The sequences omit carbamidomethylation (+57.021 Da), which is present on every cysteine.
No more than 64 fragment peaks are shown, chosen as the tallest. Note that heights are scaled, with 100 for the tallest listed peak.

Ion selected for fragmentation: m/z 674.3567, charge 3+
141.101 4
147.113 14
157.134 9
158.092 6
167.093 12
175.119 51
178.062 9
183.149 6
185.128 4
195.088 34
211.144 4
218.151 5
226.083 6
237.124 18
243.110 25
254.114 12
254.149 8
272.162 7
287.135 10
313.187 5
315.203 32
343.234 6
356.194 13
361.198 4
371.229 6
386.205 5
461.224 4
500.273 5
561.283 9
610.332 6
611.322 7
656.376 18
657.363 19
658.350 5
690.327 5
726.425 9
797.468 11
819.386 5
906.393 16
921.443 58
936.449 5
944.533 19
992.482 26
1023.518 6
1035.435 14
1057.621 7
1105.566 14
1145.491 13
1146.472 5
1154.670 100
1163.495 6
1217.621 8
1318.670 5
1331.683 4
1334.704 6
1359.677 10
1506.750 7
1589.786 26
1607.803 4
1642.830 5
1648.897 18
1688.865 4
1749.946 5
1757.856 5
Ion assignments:
mz,ion
147.113,y1
218.151,y2
315.203,y3
1648.897,y15
1749.946,y16
1023.518,b9
1359.677,b12
1506.750,b13
1607.803,b14
254.114,b2-H2O
1589.786,b14-H2O
1688.865,b15-H2O
1331.683,a12
First choice: [+42.0106]-TQTPTRPQAHAQFTVPAK 0.99
Calculated monoisotopic mass: 2020.0490 Da
Precursor mass error: -0.4 ppm
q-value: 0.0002

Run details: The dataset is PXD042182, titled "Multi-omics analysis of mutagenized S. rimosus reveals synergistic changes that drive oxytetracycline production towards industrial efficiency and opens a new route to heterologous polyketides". Organism: Streptomyces rimosus subsp. rimosus. Experimental condition: material: cells. Protein digestion was performed with trypsin. Source instrument: Q Exactive HF. The peak lists were processed by MaxQuant, which moves fragments of known charge to their 1+ m/z.